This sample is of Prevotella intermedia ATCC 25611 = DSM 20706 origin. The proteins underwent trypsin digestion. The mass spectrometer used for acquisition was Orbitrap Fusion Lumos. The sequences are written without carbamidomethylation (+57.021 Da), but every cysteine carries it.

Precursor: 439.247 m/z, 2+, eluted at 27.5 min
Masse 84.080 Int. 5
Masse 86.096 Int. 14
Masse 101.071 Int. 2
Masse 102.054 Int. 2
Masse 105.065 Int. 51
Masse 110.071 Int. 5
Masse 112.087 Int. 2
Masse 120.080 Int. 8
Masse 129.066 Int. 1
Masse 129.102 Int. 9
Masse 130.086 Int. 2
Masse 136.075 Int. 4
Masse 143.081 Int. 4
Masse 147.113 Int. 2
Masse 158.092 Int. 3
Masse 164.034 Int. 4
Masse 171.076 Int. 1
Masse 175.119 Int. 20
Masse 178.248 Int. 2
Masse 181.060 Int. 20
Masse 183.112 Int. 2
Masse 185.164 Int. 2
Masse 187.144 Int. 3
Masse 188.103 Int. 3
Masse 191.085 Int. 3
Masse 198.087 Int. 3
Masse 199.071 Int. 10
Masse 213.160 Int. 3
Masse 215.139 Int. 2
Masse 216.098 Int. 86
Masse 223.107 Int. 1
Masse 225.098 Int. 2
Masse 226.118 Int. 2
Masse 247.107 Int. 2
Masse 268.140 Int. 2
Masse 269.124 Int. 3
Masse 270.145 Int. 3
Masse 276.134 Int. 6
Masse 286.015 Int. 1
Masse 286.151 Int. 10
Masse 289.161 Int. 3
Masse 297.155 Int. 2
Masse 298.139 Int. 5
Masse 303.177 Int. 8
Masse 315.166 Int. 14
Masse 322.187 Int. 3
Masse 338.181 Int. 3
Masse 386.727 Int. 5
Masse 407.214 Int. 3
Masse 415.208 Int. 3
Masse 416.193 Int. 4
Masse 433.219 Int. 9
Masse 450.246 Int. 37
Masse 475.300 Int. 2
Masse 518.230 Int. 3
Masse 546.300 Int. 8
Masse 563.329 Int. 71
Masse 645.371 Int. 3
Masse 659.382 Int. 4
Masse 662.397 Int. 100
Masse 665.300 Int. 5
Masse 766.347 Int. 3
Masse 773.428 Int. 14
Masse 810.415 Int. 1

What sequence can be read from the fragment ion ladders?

The precursor ion at m/z 439.247 carries charge 2+, so its neutral mass is 876.479 Da.

In the y series, reading runs from the C-terminus and begins at water plus a proton (19.018):
y1 175.119: +156.101 = R
y2 303.177: +128.058 = Q
y3 450.246: +147.069 = F
y4 563.329: +113.083 = L/I
y5 662.397: +99.068 = V
Last y ion to whole peptide (MH+): 215.09 = a mass that would fit N + T, or Q + S

The b ions, taken from the N-terminus, build up from a proton (1.007):
b2 216.098: +215.091 = a mass that would fit N + T, or Q + S
b3 315.166: +99.068 = V

Partial sequence: <215.091>VLFQR. Any L could be I.

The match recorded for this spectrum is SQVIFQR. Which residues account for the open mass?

215.091 = SQ (calculated 215.091)
Its calculated mass is 876.482 Da, and the precursor gives 876.479.

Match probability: 99%
What each peak is: 86.10: immonium L/I, 101.07: immonium Q, 112.09: immonium R-NH3, 120.08: immonium F, 158.09: y1-NH3, 175.12: y1, 185.16: int. VI-CO, 188.10: a2, 198.09: b2-H2O, 199.07: b2-NH3, 213.16: int. VI, 216.10: b2, 276.13: int. FQ, 286.15: y2-NH3, 297.16: b3-H2O, 298.14: b3-NH3, 303.18: y2, 315.17: b3, 433.22: y3-NH3, 450.25: y3, 546.30: y4-NH3, 563.33: y4, 645.37: y5-NH3, 662.40: y5, 773.43: y6-NH3